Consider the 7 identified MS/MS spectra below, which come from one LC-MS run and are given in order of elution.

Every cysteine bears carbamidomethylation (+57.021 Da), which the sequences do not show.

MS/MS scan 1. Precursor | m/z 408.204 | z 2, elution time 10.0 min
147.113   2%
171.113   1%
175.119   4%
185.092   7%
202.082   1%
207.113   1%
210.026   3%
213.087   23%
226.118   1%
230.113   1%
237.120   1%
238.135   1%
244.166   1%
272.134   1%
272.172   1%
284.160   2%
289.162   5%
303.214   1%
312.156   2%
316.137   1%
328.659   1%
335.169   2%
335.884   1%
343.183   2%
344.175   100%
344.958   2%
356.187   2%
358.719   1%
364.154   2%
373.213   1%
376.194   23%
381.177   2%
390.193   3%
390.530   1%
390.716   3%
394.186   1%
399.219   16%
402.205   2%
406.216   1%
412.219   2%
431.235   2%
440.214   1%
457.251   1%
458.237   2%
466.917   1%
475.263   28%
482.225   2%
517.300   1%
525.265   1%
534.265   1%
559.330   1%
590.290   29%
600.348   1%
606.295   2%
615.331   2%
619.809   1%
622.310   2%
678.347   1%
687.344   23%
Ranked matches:
* GAPDVSGGR (0.99)
Modifications: none
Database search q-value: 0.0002
Residues whose order the peaks leave open: G1-A2
Peak assignments: 344.18: y7^2, 590.29: y6, 475.26: y5, 687.34: y7, 213.09: PD internal, 376.19: y4, 185.09: PD-28 internal, 289.16: y3, 175.12: y1, 312.16: PDV internal, 412.22: a5, 458.24: y5-17, 335.17: y7-18^2, 272.13: y3-17, 440.21: b5, 238.14: y5^2, 457.25: y5-18, 226.12: b3, 202.08: SGG internal

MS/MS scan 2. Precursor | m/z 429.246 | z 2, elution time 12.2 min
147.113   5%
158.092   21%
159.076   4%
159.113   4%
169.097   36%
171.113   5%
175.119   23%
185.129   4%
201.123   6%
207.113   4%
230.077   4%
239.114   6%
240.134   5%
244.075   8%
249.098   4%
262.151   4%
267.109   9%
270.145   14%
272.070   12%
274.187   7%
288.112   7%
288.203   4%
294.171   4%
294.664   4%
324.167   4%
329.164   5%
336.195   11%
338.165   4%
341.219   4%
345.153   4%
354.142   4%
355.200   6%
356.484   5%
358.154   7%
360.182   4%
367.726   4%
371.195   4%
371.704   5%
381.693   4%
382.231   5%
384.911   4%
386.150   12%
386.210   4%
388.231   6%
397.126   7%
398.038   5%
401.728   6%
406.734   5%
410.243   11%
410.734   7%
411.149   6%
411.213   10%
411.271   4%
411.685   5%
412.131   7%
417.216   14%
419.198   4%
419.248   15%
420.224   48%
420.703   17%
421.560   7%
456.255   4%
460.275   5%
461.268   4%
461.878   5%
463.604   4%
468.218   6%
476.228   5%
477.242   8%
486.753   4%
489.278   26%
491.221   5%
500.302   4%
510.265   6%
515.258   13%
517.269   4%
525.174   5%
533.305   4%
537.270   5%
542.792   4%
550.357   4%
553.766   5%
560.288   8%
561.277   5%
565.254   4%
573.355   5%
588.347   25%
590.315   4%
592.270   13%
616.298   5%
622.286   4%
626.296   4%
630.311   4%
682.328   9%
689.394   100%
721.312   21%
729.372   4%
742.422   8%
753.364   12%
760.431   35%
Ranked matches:
* PATVTNVR (0.99)
Modifications: none
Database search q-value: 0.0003
Residues whose order the peaks leave open: none
Peak assignments: 689.39: y6, 169.10: b2, 760.43: y7, 489.28: y4, 588.35: y5, 175.12: y1, 158.09: y1-17, 270.15: b3, 336.20: y6-18^2, 742.42: y7-18, 274.19: y2, 388.23: y3

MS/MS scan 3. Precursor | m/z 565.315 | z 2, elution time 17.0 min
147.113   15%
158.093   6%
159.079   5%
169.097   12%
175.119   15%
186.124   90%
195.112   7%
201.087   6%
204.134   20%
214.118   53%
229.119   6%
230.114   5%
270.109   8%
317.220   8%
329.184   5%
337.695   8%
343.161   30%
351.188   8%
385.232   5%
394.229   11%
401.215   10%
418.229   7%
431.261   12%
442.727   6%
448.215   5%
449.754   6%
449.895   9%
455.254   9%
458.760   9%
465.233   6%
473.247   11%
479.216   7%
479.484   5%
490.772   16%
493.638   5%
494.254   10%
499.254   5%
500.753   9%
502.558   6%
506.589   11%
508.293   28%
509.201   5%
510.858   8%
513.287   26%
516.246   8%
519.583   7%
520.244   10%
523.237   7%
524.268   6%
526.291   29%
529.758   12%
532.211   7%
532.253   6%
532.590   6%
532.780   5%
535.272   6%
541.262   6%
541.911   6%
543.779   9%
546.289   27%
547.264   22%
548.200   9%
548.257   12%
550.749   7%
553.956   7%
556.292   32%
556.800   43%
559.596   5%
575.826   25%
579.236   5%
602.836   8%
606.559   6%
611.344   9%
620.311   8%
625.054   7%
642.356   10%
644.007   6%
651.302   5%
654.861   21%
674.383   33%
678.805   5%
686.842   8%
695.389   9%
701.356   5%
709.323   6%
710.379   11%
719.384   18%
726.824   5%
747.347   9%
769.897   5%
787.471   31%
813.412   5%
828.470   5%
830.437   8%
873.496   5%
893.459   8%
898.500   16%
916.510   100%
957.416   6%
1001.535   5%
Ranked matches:
* NVELKDGGIGK (0.99)
Modifications: none
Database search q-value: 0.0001
Residues whose order the peaks leave open: none
Peak assignments: 916.51: y9, 186.12: a2, 214.12: b2, 556.80: parent-17^2, 674.38: y7, 787.47: y8, 343.16: b3, 508.29: y10^2, 546.29: y6, 204.13: y2, 898.50: y9-18, 147.11: y1, 431.26: y5, 458.76: y9^2, 317.22: y3, 337.70: y7^2, 449.75: y9-18^2, 229.12: VE internal, 385.23: y8-18^2, 813.41: b8, 329.18: y7-17^2

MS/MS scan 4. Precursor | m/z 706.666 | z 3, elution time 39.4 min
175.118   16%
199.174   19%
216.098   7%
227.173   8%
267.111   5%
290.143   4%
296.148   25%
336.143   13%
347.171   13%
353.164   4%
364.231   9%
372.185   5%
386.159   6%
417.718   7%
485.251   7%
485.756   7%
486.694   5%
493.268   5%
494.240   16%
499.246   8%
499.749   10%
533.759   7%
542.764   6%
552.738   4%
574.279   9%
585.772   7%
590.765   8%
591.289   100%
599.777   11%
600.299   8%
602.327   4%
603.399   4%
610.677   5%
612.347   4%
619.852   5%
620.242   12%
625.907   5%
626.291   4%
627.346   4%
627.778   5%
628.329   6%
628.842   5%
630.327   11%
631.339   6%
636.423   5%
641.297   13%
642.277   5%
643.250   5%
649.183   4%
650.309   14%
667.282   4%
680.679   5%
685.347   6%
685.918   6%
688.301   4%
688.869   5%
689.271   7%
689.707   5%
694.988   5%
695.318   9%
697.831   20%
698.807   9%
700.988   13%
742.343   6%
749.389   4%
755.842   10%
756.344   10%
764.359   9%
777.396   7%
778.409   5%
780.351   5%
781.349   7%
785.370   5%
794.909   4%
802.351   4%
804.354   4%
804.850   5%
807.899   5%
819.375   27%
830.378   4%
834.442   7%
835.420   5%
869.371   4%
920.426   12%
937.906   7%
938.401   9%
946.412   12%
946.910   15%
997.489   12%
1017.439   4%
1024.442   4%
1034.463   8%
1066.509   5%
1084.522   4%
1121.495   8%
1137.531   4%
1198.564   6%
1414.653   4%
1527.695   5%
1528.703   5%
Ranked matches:
* LLHEHFGYSNTNNPFGDR (0.99)
Modifications: none
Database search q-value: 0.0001
Residues whose order the peaks leave open: none
Peak assignments: 591.29: y5, 819.38: y7, 296.15: y5^2, 494.24: y4, 175.12: y1, 946.91: y16^2+i, 650.31: b11^2, 641.30: b11-18^2, 700.99: parent-17^3, 347.17: y3, 920.43: y8, 946.41: y16^2, 997.49: b8, 630.33: b5, 599.78: b10^2, 756.34: b13-17^2+i, 499.75: b8^2+i, 755.84: b13-17^2, 764.36: b13^2, 938.40: y16-17^2+i, 364.23: b3, 698.81: b12-17^2, 1121.50: y10, 499.25: b8^2, 227.17: b2, 1034.46: y9, 216.10: NT internal, 417.72: b7^2, 777.40: b6, 937.91: y16-17^2, 834.44: b7, 533.76: b9-18^2, 1198.56: b10, 542.76: b9^2, 1066.51: b9-18, 1528.70: b13+i, 804.85: y14-17^2, 493.27: b4, 1527.70: b13, 267.11: HE internal, 688.30: y6-17, 1017.44: y9-17, 869.37: y15-17^2, 552.74: y10-17^2, 290.14: y2, 802.35: y7-17, 353.16: y6^2, 1084.52: b9, 804.35: b14-17^2

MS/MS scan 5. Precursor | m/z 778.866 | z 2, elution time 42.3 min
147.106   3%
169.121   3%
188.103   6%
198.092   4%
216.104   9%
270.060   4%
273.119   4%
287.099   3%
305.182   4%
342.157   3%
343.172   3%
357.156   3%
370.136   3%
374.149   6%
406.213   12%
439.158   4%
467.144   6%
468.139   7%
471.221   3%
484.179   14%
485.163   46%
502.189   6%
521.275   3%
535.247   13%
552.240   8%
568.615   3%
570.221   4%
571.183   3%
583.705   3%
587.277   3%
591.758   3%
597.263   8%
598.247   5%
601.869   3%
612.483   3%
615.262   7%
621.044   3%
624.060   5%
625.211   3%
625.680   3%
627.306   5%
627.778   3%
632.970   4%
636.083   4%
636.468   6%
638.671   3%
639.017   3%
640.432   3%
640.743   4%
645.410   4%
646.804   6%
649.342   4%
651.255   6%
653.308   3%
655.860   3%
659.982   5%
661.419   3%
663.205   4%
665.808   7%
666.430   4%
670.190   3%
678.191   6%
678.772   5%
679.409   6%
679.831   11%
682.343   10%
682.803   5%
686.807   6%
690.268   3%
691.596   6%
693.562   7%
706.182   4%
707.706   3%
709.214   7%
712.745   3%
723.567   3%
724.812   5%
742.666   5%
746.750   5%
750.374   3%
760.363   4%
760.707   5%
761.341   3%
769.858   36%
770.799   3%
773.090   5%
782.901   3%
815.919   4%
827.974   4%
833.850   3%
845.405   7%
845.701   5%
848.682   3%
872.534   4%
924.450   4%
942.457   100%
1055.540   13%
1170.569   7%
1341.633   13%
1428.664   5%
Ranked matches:
* QSGNDIPYFETSAK (0.99)
Modifications: none
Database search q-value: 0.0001
Residues whose order the peaks leave open: F9-T11, S12-K14
Peak assignments: 942.46: y8, 485.16: b5-17, 769.86: parent-18^2, 484.18: b5-18, 1341.63: y12, 1055.54: y9, 682.34: y6, 597.26: b6-18, 845.41: y7, 1170.57: y10, 502.19: b5, 188.10: a2, 1428.66: y13, 598.25: b6-17, 924.45: y8-18, 273.12: b3, 305.18: y3, 287.10: GND internal, 370.14: b4-17, 521.28: IPYF internal

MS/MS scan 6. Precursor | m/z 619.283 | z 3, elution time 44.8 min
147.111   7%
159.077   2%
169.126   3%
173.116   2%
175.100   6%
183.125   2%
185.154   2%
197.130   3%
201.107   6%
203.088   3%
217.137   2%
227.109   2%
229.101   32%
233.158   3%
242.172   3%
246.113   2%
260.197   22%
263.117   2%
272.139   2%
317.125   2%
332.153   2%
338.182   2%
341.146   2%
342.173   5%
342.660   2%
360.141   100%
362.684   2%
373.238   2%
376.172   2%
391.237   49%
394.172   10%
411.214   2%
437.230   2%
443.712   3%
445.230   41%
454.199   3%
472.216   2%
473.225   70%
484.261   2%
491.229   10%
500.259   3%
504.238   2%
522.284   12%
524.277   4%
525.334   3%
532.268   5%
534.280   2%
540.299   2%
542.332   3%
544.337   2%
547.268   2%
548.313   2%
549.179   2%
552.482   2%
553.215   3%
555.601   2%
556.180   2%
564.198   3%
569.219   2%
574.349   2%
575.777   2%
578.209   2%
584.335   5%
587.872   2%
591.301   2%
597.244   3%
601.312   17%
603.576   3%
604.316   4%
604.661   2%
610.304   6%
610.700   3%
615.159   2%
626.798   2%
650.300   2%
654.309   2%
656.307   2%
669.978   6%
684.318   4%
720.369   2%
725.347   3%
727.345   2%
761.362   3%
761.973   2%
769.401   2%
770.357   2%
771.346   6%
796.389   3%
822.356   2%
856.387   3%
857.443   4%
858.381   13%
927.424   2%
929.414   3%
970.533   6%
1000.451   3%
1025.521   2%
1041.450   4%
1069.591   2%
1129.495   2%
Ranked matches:
* AMNPELAEAASSCSVYR (0.90)
Modifications: only the fixed ones
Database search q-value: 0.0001
Residues whose order the peaks leave open: A1-N3, P4-L6, C13-V15, Y16-R17
Peak assignments: 858.38: y7, 771.35: y6, 684.32: y5, 929.41: y8, 1000.45: y9, 856.39: b8, 338.18: y2, 727.35: b7, 317.13: b3, 342.66: y5^2, 927.42: b9, 770.36: y14^2, 656.31: b6, 1129.50: y10

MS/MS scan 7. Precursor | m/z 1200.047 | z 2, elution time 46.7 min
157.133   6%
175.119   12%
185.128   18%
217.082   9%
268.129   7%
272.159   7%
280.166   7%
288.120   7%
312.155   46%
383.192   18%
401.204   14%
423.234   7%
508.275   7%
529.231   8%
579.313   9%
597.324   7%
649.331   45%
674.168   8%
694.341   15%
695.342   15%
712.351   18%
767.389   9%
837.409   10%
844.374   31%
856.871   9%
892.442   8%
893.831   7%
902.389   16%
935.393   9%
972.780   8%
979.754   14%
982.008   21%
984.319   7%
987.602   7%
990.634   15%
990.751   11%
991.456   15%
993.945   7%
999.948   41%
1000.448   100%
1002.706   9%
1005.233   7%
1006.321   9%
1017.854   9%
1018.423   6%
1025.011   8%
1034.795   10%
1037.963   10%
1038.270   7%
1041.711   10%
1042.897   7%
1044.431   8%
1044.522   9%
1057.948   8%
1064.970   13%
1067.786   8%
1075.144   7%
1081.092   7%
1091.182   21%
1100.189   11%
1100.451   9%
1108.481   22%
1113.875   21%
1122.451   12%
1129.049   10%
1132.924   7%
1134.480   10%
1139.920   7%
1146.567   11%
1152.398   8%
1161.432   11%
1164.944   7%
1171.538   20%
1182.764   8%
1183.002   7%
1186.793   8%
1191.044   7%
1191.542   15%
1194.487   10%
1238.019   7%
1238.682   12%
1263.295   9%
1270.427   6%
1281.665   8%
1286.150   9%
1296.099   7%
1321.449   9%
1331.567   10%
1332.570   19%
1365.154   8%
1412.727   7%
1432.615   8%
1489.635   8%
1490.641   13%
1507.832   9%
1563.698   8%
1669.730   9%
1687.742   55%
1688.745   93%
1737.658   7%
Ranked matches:
* IASEPVDPTGTCGYNSTPETFR (0.99)
Modifications: only the fixed ones
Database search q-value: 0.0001
Residues whose order the peaks leave open: I1-A2, P5-V6, P8-T9, G13-N15, S16-T17, P18-E19, T20-F21
Peak assignments: 1688.75: y15+i, 1687.74: y15, 312.16: PVD internal, 649.33: y5, 999.95: y18^2, 844.37: y15^2, 1171.54: y10, 712.35: b7, 383.19: b4-18, 185.13: b2, 1191.54: parent-18^2+i, 694.34: b7-18, 401.20: b4, 1490.64: y13+i, 175.12: y1, 1331.57: y11, 837.41: y7, 1669.73: y15-18, 579.31: b6-18, 892.44: b9-18, 1489.64: y13, 1432.62: y12, 423.23: y3, 272.16: b3, 288.12: ASE internal, 597.32: b6, 1191.04: parent-18^2, 157.13: a2

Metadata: The origin of the sample is Toxoplasma gondii ME49. Sample details: extract: streptavidin enrichment of biotinylated proteins, in-gel tryptic digest. Proteolysis was carried out with trypsin.